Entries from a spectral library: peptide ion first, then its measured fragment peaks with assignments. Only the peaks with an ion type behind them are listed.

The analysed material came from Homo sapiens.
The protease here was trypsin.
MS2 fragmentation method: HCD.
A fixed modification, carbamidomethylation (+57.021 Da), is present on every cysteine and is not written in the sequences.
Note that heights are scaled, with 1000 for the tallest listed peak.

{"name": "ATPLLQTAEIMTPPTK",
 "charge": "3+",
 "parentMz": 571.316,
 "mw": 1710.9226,
 "peaks": [[1329.698,27,"y12"],[1216.634,25,"y11"],[1088.576,80,"y10"],[1038.588,95,"b10"],[987.516,94,"y9"],[925.496,226,"b9"],[916.482,391,"y8"],[907.481,99,"b9-H2O"],[898.479,92,"y8-H2O"],[796.454,28,"b8"],[787.439,384,"y7"],[770.429,528,"y14++"],[761.421,200,"y14-H2O++"],[725.424,56,"b7"],[707.412,71,"b7-H2O"],[674.354,828,"y6"],[656.344,133,"y6-H2O"],[624.375,195,"b6"],[607.352,28,"b6-NH3"],[606.362,120,"b6-H2O"],[600.313,24,"y11-NH3++"],[553.334,139,"int(PLLQT)"],[543.316,699,"y5"],[496.314,106,"b5"],[478.301,29,"b5-H2O"],[452.287,182,"int(PLLQ)"],[442.267,1000,"y4"],[424.254,51,"y4-H2O"],[394.222,112,"y7++"],[385.219,61,"y7-H2O++"],[383.230,30,"b4"],[345.210,87,"y3"],[337.682,80,"y6++"],[324.229,68,"int(PLL)"],[314.171,51,"int(AEI)"],[302.137,28,"int(TAE)"],[252.135,29,"b3-H2O"],[245.132,28,"int(IM)"],[242.150,32,"a3"],[217.137,24,"int(IM-CO)"],[211.144,102,"int(PL)"],[201.087,61,"int(AE)"],[183.149,69,"int(PL-CO)"],[173.093,404,"b2"],[145.097,311,"a2"]]}
Assignment confidence: 99%

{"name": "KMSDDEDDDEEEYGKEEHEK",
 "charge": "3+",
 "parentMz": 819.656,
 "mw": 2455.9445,
 "peaks": [[1438.489,42,"b12"],[1309.432,37,"b11"],[1180.393,147,"b10"],[1165.435,191,"y19++ isotope"],[1164.932,70,"y19++"],[1156.423,75,"y19-NH3++"],[1155.915,46,"b19++"],[1148.523,75,"y9"],[1099.411,336,"y18++"],[1090.403,44,"y18-H2O++"],[1055.892,135,"y17++"],[1051.348,134,"b9"],[1019.476,210,"y8"],[856.418,308,"y7"],[838.406,42,"y7-H2O"],[821.294,59,"b7"],[813.651,165,"precursor-H2O+++"],[703.807,118,"y11++"],[671.300,125,"y5"],[639.289,57,"y10++"],[577.228,40,"b5"],[574.766,57,"y9++"],[542.259,65,"y4"],[510.245,138,"y8++"],[462.202,70,"b4"],[413.214,134,"y3"],[360.102,39,"int(DDE)"],[276.156,191,"y2"],[260.144,34,"b2"],[259.093,31,"int(EE)"],[258.145,66,"y2-H2O"],[245.077,121,"int(DE)"],[241.082,58,"int(EE-H2O)"],[186.124,47,"int(GK)"],[147.113,153,"y1"],[136.076,234,"imm(Y)"],[130.087,46,"y1-NH3"],[129.103,1000,"y1-H2O"],[110.072,47,"imm(H)"],[102.056,298,"imm(E)"],[101.108,36,"a1"]]}
Assignment confidence: 99%

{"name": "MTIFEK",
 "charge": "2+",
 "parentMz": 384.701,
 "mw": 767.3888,
 "peaks": [[637.353,835,"y5"],[619.346,28,"y5-H2O"],[536.306,615,"y4"],[491.248,30,"int(TIFE)"],[423.222,1000,"y3"],[405.214,26,"y3-H2O"],[362.207,137,"int(TIF)"],[344.195,35,"int(TIF-H2O)"],[328.168,29,"b3-H2O"],[277.118,233,"int(FE)"],[276.155,477,"y2"],[261.159,189,"int(IF)"],[258.144,593,"y2-H2O"],[249.123,143,"int(FE-CO)"],[233.164,194,"int(IF-CO)"],[233.095,183,"b2"],[215.138,192,"int(TI)"],[215.084,153,"b2-H2O"],[205.100,391,"a2"],[197.128,92,"int(TI-H2O)"],[187.144,238,"int(TI-CO)"],[147.112,364,"y1"],[130.086,214,"y1-NH3"],[129.102,277,"y1-H2O"],[120.081,206,"imm(F)"]]}
Assignment confidence: 99%

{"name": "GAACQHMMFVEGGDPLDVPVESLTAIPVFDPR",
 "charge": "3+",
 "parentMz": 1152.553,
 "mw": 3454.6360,
 "peaks": [[1915.822,63,"b18"],[1540.825,202,"y14"],[1491.570,122,"b14"],[1262.510,65,"b11"],[1215.670,57,"y11"],[1133.469,85,"b10"],[1128.624,14,"y10"],[1034.387,54,"b9"],[1015.555,124,"y9"],[1006.408,10,"a9"],[958.405,27,"b18++"],[914.513,57,"y8"],[908.873,37,"b17++"],[887.323,39,"b8"],[843.470,97,"y7"],[811.445,34,"y15-H2O++"],[756.285,51,"b7"],[746.294,14,"b14++"],[730.385,443,"y6"],[627.331,17,"int(PVESLT)"],[625.251,15,"b6"],[526.283,16,"int(PVESL)"],[508.274,31,"y9++"],[459.219,11,"int(PVFD)"],[441.195,18,"int(DPLD)"],[425.237,61,"int(PLDV)"],[413.199,41,"int(PVES)"],[359.117,40,"int(EGGD)"],[326.169,401,"int(DPL)"],[272.170,1000,"y2"],[254.160,16,"y2-H2O"],[211.143,36,"int(PL)"],[197.127,79,"int(VP)"],[183.148,46,"int(PL-CO)"],[175.118,50,"y1"],[169.133,89,"int(VP-CO)"],[120.080,16,"imm(F)"],[110.070,12,"imm(H)"]]}
Assignment confidence: 99%